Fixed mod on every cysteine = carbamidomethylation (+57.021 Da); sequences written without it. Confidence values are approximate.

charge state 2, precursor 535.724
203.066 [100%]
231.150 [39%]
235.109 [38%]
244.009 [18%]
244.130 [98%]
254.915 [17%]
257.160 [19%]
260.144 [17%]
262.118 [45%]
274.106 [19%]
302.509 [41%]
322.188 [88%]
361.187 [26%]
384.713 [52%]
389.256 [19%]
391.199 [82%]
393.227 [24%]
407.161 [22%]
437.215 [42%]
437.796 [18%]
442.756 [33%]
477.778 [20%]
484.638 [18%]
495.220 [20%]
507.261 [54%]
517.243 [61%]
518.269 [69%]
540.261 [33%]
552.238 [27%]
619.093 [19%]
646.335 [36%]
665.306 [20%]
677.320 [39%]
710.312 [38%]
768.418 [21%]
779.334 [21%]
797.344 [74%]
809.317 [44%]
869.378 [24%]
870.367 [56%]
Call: SDASGTN(deam)DFR
Confidence: 99%
Modified residues: deamidation on N7
Molecular formula: C42H63N13O20
Bonds covered: 6 of 9
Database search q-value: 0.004
Organism: Homo sapiens
Precursor neutral mass: 1069.433 Da
Peak annotations: 322.19 is y2 +FR, 437.22 is y3 +D, 552.24 is y4 +N(deam), 710.31 is y6 +GT, 797.34 is y7 +S, 203.07 is b2 +SD, 274.11 is b3 +A, 779.33 is y7-H2O

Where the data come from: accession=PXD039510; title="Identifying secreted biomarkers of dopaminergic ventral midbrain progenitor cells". The sample was taken from Homo sapiens. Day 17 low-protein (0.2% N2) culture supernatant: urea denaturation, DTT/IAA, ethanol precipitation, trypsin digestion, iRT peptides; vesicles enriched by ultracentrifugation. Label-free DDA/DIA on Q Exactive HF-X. The peptides come from proteins digested with trypsin. The peptide ions were fragmented by HCD.